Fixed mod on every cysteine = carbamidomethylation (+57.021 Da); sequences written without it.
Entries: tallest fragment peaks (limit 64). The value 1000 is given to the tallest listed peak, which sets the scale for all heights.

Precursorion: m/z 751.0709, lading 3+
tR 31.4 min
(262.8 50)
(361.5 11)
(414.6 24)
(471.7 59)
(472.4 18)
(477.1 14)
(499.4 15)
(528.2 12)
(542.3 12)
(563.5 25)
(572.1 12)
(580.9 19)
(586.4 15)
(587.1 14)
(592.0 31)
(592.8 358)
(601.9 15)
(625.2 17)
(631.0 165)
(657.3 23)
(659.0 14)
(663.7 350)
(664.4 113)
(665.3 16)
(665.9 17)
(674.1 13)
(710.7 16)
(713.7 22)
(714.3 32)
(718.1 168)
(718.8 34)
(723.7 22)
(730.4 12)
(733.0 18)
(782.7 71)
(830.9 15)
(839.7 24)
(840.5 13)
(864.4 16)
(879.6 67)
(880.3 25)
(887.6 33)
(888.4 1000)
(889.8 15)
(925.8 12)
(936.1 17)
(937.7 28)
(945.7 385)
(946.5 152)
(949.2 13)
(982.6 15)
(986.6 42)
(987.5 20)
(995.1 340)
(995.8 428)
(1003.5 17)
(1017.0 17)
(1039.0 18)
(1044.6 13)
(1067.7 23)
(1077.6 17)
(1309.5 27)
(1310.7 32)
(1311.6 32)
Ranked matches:
1) VYVDPNHIELEDRVVAINR - 0.99
Calculated monoisotopic mass: 2250.1757 Da | Error: +6.7 ppm | From protein: Small ribosomal subunit protein uS5 (rpsE, A0A2T5IP79) | Species: Trichococcus patagoniensis | Measured neutral mass: 2250.191 Da
Matched peaks:
(262.8 50) ?
(361.5 11) ?
(414.6 24) ?
(471.7 59) y(8)^2
(472.4 18) ?
(477.1 14) ?
(499.4 15) ?
(528.2 12) ?
(542.3 12) ?
(563.5 25) ?
(572.1 12) ?
(580.9 19) ?
(586.4 15) ?
(587.1 14) ?
(592.0 31) ?
(592.8 358) y(10)^2
(601.9 15) ?
(625.2 17) ?
(631.0 165) y(16)^3
(657.3 23) y(11)^2
(659.0 14) ?
(663.7 350) y(17)^3
(664.4 113) ?
(665.3 16) ?
(665.9 17) ?
(674.1 13) ?
(710.7 16) ?
(713.7 22) ?
(714.3 32) y(12)^2
(718.1 168) y(18)^3
(718.8 34) ?
(723.7 22) ?
(730.4 12) ?
(733.0 18) ?
(782.7 71) ?
(830.9 15) ?
(839.7 24) y(14)^2
(840.5 13) ?
(864.4 16) ?
(879.6 67) ?
(880.3 25) ?
(887.6 33) ?
(888.4 1000) y(15)^2
(889.8 15) ?
(925.8 12) ?
(936.1 17) ?
(937.7 28) ?
(945.7 385) y(16)^2
(946.5 152) ?
(949.2 13) ?
(982.6 15) ?
(986.6 42) ?
(987.5 20) ?
(995.1 340) y(17)^2
(995.8 428) ?
(1003.5 17) ?
(1017.0 17) ?
(1039.0 18) ?
(1044.6 13) ?
(1067.7 23) ?
(1077.6 17) ?
(1309.5 27) b(11)
(1310.7 32) ?
(1311.6 32) ?

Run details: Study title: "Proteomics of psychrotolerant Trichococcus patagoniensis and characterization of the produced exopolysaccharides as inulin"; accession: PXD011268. Sample species: Trichococcus patagoniensis. Sample details: strain: DSM 18806T; material: cells; treatment: growth at 0 °C; extract: French press lysate, in-gel tryptic digest; fraction: gel slice d. Cleaved with trypsin. Setup: LTQ Orbitrap, CID. Fragments were measured at unit resolution, so match them within 0.5 m/z.